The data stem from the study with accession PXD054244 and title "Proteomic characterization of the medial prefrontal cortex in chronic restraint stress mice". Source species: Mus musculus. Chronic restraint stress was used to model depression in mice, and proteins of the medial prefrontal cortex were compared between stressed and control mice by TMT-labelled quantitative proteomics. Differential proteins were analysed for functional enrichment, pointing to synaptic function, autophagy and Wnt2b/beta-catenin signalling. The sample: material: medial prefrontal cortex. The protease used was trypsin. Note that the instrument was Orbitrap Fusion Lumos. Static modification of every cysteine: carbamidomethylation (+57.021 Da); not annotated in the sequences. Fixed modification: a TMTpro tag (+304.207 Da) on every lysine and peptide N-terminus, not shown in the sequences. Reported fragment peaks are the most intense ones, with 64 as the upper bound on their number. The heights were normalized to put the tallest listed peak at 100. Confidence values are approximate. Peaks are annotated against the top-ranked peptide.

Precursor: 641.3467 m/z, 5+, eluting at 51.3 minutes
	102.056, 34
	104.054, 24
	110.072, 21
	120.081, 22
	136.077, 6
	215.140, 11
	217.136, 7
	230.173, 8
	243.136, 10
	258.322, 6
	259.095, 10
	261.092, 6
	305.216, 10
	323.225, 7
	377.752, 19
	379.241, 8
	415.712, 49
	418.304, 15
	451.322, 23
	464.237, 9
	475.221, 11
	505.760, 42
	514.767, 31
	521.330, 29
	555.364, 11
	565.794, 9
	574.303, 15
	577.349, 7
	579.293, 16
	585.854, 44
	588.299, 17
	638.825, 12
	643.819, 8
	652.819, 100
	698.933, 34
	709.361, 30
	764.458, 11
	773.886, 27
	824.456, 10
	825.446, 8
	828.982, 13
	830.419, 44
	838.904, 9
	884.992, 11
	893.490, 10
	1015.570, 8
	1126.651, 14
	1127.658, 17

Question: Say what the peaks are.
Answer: 451.322 is y(1), 521.330 is y(6)^2, 585.854 is y(7)^2, 698.933 is y(9)^2, 764.458 is y(10)^2, 828.982 is y(11)^2, 893.490 is y(12)^2, 418.304 is b(1), 555.364 is b(2), 830.419 is b(4), 415.712 is b(4)^2, 464.237 is b(5)^2, 514.767 is b(6)^2, 588.299 is b(7)^2, 652.819 is b(8)^2, 709.361 is b(9)^2, 773.886 is b(10)^2, 577.349 is y(7)-NH3^2, 884.992 is y(12)-NH3^2, 505.760 is b(6)-H2O^2, 579.293 is b(7)-H2O^2, 643.819 is b(8)-H2O^2, 215.140 is internal EL-CO, 243.136 is internal EL, 259.095 is internal EE, 261.092 is internal EM, 475.221 is internal PTFE, 102.056 is immonium E, 104.054 is immonium M, 110.072 is immonium H, 120.081 is immonium F, 305.216 is cleaved tag

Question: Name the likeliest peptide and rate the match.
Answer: LHCDPTFELEEMILESRPLHK
How sure: 0.99

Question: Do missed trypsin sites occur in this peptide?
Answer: There are none.

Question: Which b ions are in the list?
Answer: b1, b2, b4, b5, b6, b7, b8, b9 and b10.